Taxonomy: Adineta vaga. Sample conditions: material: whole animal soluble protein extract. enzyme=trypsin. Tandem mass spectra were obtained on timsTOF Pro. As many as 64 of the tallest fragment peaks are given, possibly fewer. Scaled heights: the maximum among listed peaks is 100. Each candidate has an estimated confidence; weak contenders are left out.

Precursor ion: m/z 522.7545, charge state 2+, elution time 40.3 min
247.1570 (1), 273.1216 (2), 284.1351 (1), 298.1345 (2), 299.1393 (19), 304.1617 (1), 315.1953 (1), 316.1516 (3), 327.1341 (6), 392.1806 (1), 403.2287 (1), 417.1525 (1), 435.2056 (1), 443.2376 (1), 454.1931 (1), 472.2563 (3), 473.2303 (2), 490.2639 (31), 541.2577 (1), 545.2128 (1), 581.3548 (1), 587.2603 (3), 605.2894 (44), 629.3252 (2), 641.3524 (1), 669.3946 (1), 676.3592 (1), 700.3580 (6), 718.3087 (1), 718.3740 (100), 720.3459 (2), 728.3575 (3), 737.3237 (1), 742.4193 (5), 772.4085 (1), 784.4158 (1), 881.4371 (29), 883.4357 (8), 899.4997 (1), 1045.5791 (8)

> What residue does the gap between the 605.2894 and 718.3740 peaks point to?
The difference is 113.0846, which corresponds to leucine or isoleucine (L/I), residue mass 113.0841.

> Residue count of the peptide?
It contains 8 residues.

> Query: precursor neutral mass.
Using (m/z − 1.00728) × 2, the mass is 1043.494 Da.

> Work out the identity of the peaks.
403.2287: y3, 490.2639: y4, 605.2894: y5, 718.3740: y6, 881.4371: y7, 327.1341: b2, 273.1216: y2-NH3, 472.2563: y4-H2O, 700.3580: y6-H2O, 299.1393: a2, 316.1516: LDS internal, 392.1806: YLD internal

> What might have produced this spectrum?
YYLDSIDR, probability 0.99